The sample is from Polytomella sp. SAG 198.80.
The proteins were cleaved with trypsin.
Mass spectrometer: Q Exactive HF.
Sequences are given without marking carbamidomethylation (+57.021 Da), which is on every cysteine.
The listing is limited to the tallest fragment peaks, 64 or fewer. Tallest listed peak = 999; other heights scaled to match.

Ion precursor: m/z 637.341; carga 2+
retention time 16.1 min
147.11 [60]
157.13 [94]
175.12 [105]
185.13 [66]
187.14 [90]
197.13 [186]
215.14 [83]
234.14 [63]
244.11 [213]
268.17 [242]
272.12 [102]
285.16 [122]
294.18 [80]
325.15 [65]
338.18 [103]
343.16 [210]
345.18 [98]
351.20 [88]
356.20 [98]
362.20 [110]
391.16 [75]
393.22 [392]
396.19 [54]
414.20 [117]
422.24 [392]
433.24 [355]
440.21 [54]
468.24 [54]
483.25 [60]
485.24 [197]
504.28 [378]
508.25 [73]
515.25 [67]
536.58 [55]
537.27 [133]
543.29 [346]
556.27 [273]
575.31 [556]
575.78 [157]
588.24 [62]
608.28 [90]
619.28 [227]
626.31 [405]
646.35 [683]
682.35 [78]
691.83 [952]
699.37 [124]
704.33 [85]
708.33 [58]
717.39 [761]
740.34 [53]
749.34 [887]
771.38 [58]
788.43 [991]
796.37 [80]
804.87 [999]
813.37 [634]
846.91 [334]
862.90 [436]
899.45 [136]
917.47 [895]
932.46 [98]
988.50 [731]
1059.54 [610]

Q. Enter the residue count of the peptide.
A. A total of 14 residues.

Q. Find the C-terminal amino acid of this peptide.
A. Lysine, symbol K.

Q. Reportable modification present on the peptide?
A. Modifications to report: none.

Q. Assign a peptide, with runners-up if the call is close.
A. LTAAEAAAAAAQSK
Chance of being right: 99%
Lower-ranked matches: -

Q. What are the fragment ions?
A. 147.11: y1 | 187.14: a2 | 197.13: b2-H2O | 215.14: b2 | 234.14: y2 | 268.17: b3-H2O | 272.12: int. AAE | 285.16: int. AAAA | 343.16: int. AAEA | 345.18: y3-NH3 | 362.20: y3 | 433.24: y4 | 468.24: b5-H2O | 504.28: y5 | 575.31: y6 | 646.35: y7 | 699.37: b8 | 717.39: y8 | 788.43: y9 | 917.47: y10 | 988.50: y11 | 1059.54: y12

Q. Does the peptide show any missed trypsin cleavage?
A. No, none.